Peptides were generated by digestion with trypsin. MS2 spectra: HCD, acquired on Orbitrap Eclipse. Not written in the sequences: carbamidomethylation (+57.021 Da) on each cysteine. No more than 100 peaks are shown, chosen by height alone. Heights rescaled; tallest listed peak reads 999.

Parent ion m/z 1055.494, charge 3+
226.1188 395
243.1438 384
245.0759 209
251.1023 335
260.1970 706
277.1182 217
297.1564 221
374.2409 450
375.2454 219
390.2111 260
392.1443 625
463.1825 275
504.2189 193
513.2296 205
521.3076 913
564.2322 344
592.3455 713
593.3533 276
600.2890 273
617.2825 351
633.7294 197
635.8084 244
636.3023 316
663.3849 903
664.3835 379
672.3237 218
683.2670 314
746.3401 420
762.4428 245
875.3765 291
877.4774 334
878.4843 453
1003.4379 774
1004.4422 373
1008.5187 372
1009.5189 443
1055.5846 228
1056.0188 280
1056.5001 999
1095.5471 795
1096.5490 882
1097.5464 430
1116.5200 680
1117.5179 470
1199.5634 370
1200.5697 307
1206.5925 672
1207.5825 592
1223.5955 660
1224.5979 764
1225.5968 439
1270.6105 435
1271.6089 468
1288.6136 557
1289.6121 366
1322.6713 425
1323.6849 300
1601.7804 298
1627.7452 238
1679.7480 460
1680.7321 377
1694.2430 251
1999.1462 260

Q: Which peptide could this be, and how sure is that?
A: VGTDMLEEQITAFEDYVQSMDVAAFNKI
Posterior probability: 99%

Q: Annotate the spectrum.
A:
- 243.1438: int(NK)
- 245.0759: int(ED)
- 260.1970: y2
- 277.1182: int(FE)
- 374.2409: y3
- 375.2454: y3 13C
- 390.2111: int(FNK)
- 392.1443: int(FED)
- 463.1825: int(AFED)
- 504.2189: b5
- 521.3076: y4
- 592.3455: y5
- 593.3533: y5 13C
- 663.3849: y6
- 664.3835: y6 13C
- 746.3401: b7
- 762.4428: y7
- 875.3765: b8
- 877.4774: y8
- 1003.4379: b9
- 1004.4422: b9 13C
- 1008.5187: y9
- 1009.5189: y9 13C
- 1095.5471: y10
- 1096.5490: y10 13C
- 1097.5464: y10 13C2
- 1116.5200: b10
- 1117.5179: b10 13C
- 1199.5634: b11-H2O
- 1200.5697: b11-H2O 13C
- 1206.5925: y11-NH3
- 1223.5955: y11
- 1224.5979: y11 13C
- 1225.5968: y11 13C2
- 1270.6105: b12-H2O
- 1271.6089: b12-H2O 13C
- 1288.6136: b12
- 1289.6121: b12 13C
- 1322.6713: y12
- 1323.6849: y12 13C
- 1679.7480: b15